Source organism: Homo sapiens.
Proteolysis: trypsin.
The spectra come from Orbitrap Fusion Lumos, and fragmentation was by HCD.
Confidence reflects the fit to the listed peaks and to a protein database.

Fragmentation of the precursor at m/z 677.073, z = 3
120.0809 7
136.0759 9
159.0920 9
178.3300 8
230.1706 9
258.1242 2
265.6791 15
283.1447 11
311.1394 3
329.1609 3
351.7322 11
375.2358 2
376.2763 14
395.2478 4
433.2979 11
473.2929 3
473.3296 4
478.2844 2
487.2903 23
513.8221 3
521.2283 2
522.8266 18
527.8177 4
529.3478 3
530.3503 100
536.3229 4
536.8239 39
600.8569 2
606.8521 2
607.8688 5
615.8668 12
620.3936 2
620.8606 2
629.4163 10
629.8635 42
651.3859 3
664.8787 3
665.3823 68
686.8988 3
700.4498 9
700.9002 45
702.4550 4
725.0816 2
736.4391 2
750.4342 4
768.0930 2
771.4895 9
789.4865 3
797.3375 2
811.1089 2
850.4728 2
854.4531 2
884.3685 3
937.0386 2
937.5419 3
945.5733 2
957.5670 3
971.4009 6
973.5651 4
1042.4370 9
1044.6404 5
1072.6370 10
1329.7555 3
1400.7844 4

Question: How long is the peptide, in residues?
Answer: The peptide is 13 residues long.

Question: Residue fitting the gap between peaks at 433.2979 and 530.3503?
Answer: The difference is 97.0524, which corresponds to proline (P), residue mass 97.0528.

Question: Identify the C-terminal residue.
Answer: It is lysine (K).

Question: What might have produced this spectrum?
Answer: (+229.16)-K(+229.16)DSPSVWAAVPGK(+229.16)
Probability correct: 99%
Alternatives: none

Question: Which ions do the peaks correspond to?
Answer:
* 159.0920 = W immonium
* 230.1706 = intact tag
* 258.1242 = internal WA
* 265.6791 = y3++
* 329.1609 = internal WAA
* 351.7322 = b2++
* 376.2763 = y1+
* 395.2478 = b3++
* 433.2979 = y2+
* 478.2844 = b5-H2O++
* 487.2903 = b5++
* 527.8177 = b6-H2O++
* 530.3503 = y3+
* 536.8239 = b6++
* 620.8606 = y10++
* 629.4163 = y4+
* 629.8635 = b7++
* 665.3823 = b8++
* 700.4498 = y5+
* 700.9002 = b9++
* 702.4550 = b2+
* 750.4342 = b10++
* 771.4895 = y6+
* 789.4865 = b3+
* 945.5733 = a5+
* 957.5670 = y7+
* 973.5651 = b5+
* 1044.6404 = a6+
* 1072.6370 = b6+
* 1329.7555 = b8+
* 1400.7844 = b9+

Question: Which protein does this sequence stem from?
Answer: Profilin-1 (PFN1, P07737), residues 26 to 38.

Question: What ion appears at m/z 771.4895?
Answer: The ion y6+ gives the peak at m/z 771.4895; it corresponds to the last 6 residues (AAVPGK), charge 1+.

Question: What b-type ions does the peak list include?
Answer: b2, b3, b5, b6, b7, b8, b9 and b10.